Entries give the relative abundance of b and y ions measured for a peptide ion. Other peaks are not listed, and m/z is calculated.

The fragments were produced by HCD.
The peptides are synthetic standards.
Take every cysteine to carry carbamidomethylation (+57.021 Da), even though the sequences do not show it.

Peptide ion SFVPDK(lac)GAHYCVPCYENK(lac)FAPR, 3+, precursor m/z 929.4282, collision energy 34
175.119	22	y1
235.108	100	b2
272.172	18	y2
334.176	12	b3
343.209	14	y3
490.277	14	y4
690.393	6	y5
804.436	18	y6
933.479	14	y7
1096.542	28	y8
1178.528	10	y18++
1334.583	4	b11

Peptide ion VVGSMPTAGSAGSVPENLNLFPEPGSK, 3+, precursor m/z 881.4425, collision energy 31
147.113	6	y1
199.144	12	b2
234.145	4	y2
256.166	9	b3
291.166	1	y3
307.661	1	y6++
343.198	15	b4
388.219	100	y4
474.238	12	b5
551.301	5	y10++
614.314	71	y6
672.339	13	b7
721.370	17	y13++
743.376	6	b8
761.383	48	y7
874.467	13	y8
878.449	1	y17++
887.429	14	b10
958.466	7	b11
985.995	2	y20++
988.510	22	y9
1015.488	13	b12
1036.518	1	y21++
1101.594	3	y10
1201.588	10	b14
1215.637	8	y11
1344.679	2	y12
1427.683	2	b16
1441.732	20	y13
1755.891	1	y17

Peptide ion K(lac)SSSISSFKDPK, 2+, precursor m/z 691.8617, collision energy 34
147.113	11	y1
244.166	100	y2
288.155	19	b2
359.193	3	y3
375.187	12	b3
462.219	5	b4
487.287	4	y4
570.283	2	b10++
575.304	2	b5
591.804	1	y11++
634.356	2	y5
721.388	6	y6
808.420	20	y7
896.436	1	b8
921.504	6	y8
1008.536	9	y9
1024.531	2	b9
1095.568	22	y10
1139.558	57	b10
1182.600	14	y11

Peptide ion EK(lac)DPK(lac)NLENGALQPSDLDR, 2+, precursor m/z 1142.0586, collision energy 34
175.119	28	y1
290.146	4	y2
330.166	4	b2
403.230	19	y3
445.193	6	b3
518.257	5	y4
605.289	3	y5
702.342	100	y6
742.362	2	b5
830.400	18	y7
856.405	3	b6
919.966	4	y16++
943.484	13	y8
969.489	4	b7
1014.521	7	y9
1071.543	18	y10
1098.531	2	b8
1185.586	19	y11
1314.628	26	y12
1427.713	13	y13
1541.755	16	y14
1741.871	4	y15
1838.924	7	y16

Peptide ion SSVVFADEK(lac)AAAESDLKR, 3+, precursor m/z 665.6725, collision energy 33
175.071	24	b2
175.119	50	y1
274.140	41	b3
373.208	8	b4
416.298	12	y3
580.817	8	y10++
618.357	25	y5
645.338	16	y11++
702.852	21	y12++
738.370	35	y13++
747.400	30	y6
811.905	55	y14++
818.437	53	y7
861.439	37	y15++
889.474	84	y8
960.511	100	y9
1160.627	28	y10
1289.670	14	y11
1404.697	18	y12
1475.734	12	y13

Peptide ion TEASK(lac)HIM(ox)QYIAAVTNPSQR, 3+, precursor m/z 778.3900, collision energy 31
175.119	48	y1
231.098	41	b2
244.135	7	y4++
295.145	1	b5++
302.135	3	b3
303.178	1	y2
389.167	16	b4
390.210	6	y3
487.262	40	y4
493.734	7	b8++
557.763	39	b9++
601.305	48	y5
639.295	21	b10++
674.354	2	y12++
695.837	9	b11++
702.353	100	y6
731.356	1	b12++
747.872	2	y13++
766.874	3	b13++
801.421	35	y7
804.414	4	y14++
816.409	8	b14++
839.426	13	b7
866.932	2	b15++
872.458	63	y8
943.496	100	y9
986.461	6	b8
1052.036	7	y18++
1056.580	22	y10
1114.520	12	b9
1116.557	1	y19++
1219.643	7	y11
1277.583	12	b10
1390.667	4	b11
1461.704	2	b12
1532.741	2	b13
1631.810	1	b14

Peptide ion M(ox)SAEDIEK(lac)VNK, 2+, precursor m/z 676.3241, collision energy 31
147.113	39	y1
235.075	100	b2
261.156	70	y2
306.112	45	b3
360.224	41	y3
401.737	1	y6++
435.154	16	b4
496.716	3	b8++
523.772	2	y8++
550.181	13	b5
559.290	5	y9++
560.340	33	y4
603.271	1	b10++
663.265	7	b6
689.383	60	y5
792.308	2	b7
802.467	29	y6
917.494	67	y7
992.424	1	b8
1046.536	53	y8
1117.573	43	y9
1204.606	21	y10

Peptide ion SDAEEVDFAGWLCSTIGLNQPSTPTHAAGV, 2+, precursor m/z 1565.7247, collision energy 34
454.241	42	y5
532.189	36	b5
631.257	25	b6
652.341	75	y7
937.474	100	y10
1349.681	41	y14
1462.765	21	y15

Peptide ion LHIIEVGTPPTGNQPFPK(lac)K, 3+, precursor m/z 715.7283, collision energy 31
147.113	44	y1
251.150	60	b2
344.705	14	y5++
347.229	13	y2
353.218	3	b6++
364.234	37	b3
408.734	4	y6++
432.253	9	b8++
444.282	100	y3
477.318	14	b4
529.306	2	b10++
591.350	9	y4
593.317	16	y10++
606.361	22	b5
641.843	32	y11++
688.403	47	y5
705.429	11	b6
720.878	4	y13++
762.451	13	b7
863.499	17	b8
930.504	5	y7
987.526	8	y8
1016.547	1	y18++
1158.652	1	b11
1185.626	6	y10
1282.679	4	y11

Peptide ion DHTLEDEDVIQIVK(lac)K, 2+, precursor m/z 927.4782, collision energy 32
147.113	79	y1
253.093	100	b2
347.229	64	y2
354.141	42	b3
446.297	30	y3
467.225	20	b4
559.381	19	y4
572.335	16	y9++
584.262	3	b10++
596.267	32	b5
648.291	8	b11++
687.440	4	y5
704.833	2	b12++
711.294	15	b6
750.911	25	y12++
754.367	5	b13++
800.524	5	y6
840.337	7	b7
854.425	4	b14++
869.965	8	y14++
899.592	10	y7
955.364	21	b8
1014.619	4	y8
1054.432	20	b9
1143.662	8	y9
1167.516	13	b10
1258.689	7	y10
1295.575	24	b11
1387.731	23	y11
1408.659	12	b12
1500.816	16	y12
1507.728	5	b13
1601.863	5	y13